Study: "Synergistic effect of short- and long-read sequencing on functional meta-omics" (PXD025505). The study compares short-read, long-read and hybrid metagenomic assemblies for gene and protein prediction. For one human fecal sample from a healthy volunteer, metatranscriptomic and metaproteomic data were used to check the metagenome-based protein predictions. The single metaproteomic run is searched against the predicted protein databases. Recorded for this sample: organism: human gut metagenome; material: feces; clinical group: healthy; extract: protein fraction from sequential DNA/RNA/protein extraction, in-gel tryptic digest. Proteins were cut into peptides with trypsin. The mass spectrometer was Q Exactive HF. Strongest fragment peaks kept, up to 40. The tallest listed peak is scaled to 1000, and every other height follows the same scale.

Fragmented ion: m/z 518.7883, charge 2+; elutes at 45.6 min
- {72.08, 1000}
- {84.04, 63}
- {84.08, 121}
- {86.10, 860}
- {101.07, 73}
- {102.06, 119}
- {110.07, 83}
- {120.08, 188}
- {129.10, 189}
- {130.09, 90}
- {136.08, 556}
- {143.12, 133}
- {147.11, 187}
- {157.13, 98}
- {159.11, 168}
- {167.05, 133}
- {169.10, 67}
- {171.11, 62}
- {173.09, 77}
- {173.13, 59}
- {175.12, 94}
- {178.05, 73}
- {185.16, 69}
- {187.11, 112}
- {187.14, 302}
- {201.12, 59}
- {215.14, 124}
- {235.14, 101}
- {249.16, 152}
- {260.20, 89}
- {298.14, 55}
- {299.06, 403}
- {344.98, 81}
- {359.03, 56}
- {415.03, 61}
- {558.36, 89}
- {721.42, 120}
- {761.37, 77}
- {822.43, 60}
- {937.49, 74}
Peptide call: LSDYNALLK (moderate, 80%) or none of these (very low, 20%)
Fragment matches:
147.11,y1
260.20,y2
558.36,y5
721.42,y6
201.12,b2
129.10,y1-H2O
130.09,y1-NH3
298.14,b3-H2O
173.13,a2
84.08,Imm-K-NH3
86.10,Imm-L/I
136.08,Imm-Y